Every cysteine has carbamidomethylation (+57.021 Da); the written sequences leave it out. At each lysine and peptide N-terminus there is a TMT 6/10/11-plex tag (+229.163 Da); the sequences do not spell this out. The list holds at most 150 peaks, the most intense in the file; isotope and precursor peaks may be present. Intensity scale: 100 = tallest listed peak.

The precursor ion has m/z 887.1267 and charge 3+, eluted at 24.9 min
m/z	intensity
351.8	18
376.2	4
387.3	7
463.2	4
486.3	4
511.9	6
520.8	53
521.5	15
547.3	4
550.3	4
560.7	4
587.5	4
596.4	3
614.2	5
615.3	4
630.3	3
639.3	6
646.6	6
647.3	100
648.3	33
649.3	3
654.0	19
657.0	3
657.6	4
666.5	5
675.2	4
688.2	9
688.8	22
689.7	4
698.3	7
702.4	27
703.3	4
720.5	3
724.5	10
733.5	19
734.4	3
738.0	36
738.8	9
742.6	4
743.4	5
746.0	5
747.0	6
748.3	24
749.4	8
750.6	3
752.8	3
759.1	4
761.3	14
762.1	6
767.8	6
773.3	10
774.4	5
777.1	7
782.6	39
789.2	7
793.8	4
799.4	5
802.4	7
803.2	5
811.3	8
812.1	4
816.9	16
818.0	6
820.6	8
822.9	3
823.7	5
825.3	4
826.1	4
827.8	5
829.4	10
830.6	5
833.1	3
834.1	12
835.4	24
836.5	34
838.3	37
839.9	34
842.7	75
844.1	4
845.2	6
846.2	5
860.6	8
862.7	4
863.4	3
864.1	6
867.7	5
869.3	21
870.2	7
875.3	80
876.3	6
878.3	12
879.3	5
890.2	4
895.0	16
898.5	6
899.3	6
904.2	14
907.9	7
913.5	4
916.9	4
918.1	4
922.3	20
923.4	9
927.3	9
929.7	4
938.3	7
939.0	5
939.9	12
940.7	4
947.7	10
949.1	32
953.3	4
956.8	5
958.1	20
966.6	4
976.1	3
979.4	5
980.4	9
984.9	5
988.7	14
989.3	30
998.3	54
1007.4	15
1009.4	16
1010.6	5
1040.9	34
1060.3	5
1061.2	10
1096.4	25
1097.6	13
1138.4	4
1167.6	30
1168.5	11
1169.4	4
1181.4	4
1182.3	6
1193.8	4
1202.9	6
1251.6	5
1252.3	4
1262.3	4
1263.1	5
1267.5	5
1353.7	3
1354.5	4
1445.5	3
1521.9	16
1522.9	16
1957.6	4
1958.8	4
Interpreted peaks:
y1	376.2
y2	463.2
y3	550.3
y4	647.3
y5	748.3
y6	835.4
y7	922.3
y8	1009.4
y9	1096.4
y10	1167.6
y12	1353.7
y14	1521.9
y14²⁺	761.3
y18²⁺	979.4
b2	702.4
b2²⁺	351.8
b8²⁺	654.0
b10²⁺	747.0
b11²⁺	782.6
b12²⁺	826.1
b13²⁺	869.3
b16²⁺	1007.4
y17-H3PO4²⁺	895.0
b6-H3PO4²⁺	520.8
b10-H2O²⁺	738.0
b11-H3PO4²⁺	733.5
b12-H3PO4²⁺	777.1
b12-H2O²⁺	816.9
b13-H3PO4²⁺	820.6
b14-H3PO4²⁺	864.1
b15-H2O²⁺	947.7
b16-H3PO4²⁺	958.1
b3 or b11-H2O²⁺	773.3
y4+i	648.3
b2+i	703.3
y5+i	749.4
y7+i	923.4
y8+i	1010.6
y9+i	1097.6
y10+i	1168.5
y14+i	1522.9
Sequence: KDAPTS[Phospho]PASVASSSSTPSSK
Confidence in the match: 0.90
Other possibilities: KDAPT[Phospho]SPASVASSSSTPSSK (0.05)
Elemental formula: C101[13C]12H191N25[15N]3O42P
Theoretical neutral mass: 2658.3722 Da
Mass error: -5.2 ppm
Protein's organism: Homo sapiens
Observed mass: 2658.358 Da

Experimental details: organism=Homo sapiens. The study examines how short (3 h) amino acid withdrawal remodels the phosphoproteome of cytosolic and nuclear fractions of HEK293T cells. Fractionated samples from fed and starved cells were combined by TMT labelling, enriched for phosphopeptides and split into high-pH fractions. The sample: strain: HEK293T; material: cells; extract: phosphopeptide enrichment (Fe-NTA); fraction: 6. Enzyme used for proteolysis: trypsin. Acquisition: CID on Orbitrap Fusion Lumos. Expect fragment mass errors of up to 0.5 m/z.